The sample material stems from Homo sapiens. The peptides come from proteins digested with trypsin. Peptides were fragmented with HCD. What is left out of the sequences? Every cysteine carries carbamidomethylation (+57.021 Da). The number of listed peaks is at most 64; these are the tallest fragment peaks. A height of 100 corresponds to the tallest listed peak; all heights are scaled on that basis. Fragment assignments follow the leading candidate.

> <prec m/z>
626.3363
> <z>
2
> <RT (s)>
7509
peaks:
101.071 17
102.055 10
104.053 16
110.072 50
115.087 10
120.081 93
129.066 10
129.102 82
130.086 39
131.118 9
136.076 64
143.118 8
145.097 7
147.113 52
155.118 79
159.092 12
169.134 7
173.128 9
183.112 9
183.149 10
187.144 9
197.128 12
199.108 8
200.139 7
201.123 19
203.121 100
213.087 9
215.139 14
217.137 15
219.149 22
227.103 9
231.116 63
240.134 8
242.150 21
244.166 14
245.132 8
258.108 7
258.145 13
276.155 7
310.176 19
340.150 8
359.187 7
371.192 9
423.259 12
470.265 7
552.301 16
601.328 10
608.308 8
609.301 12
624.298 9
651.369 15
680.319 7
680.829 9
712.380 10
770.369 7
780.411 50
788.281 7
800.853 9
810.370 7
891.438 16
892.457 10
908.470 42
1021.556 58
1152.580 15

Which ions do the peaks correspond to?
203.12 [a2+], 129.10 [y1-H2O+], 136.08 [immonium Y], 231.12 [b2+], 1021.56 [y8+], 147.11 [y1+], 780.41 [y6+], 908.47 [y7+], 130.09 [y1-NH3+], 242.15 [int. LQ], 310.18 [y2+], 101.07 [immonium Q], 104.05 [immonium M], 552.30 [y4+], 891.44 [y7-NH3+], 217.14 [int. ML-CO], 651.37 [y5+], 423.26 [y3+], 102.06 [immonium E], 371.19 [int. LQE], 245.13 [int. ML], 258.11 [int. QE]

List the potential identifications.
{"VMLQEVELYK": "very strong"}